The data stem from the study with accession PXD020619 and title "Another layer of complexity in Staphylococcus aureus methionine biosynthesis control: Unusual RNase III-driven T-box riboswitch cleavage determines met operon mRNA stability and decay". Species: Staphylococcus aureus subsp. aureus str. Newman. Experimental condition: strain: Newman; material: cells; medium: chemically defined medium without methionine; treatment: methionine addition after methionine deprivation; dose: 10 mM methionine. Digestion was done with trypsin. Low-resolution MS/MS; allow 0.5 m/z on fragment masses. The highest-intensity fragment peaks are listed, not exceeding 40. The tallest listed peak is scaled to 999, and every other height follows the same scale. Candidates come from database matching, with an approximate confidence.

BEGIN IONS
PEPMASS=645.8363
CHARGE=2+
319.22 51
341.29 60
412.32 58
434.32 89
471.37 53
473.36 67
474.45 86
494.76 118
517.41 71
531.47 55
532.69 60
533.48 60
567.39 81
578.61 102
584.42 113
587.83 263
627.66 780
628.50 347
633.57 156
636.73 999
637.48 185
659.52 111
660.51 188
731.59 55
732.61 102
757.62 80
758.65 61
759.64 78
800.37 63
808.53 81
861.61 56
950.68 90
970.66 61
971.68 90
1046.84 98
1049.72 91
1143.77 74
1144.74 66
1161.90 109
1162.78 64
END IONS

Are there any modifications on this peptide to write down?
Yes. To report: carbamidomethylation on the N-terminus.

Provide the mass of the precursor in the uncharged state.
1289.658 Da, i.e. (m/z − 1.00728) × 2.

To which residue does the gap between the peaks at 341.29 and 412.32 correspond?
Here the gap is 71.03, a match for alanine (A) with its residue mass of 71.04.

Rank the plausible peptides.
(+57.02)-AIVAATESGSTAR
Confidence: fairly high

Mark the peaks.
y4+ at 434.32, y6+ at 578.61, y8+ at 808.53, y10+ at 950.68, y11+ at 1049.72, b3+ at 341.29, b4+ at 412.32, b6+ at 584.42, b8+ at 800.37, y5-H2O+ at 473.36, y5-NH3+ at 474.45, y9-H2O+ at 861.61, precursor-H2O++ at 636.73

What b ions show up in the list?
b3, b4, b6 and b8.

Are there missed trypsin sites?
There are none.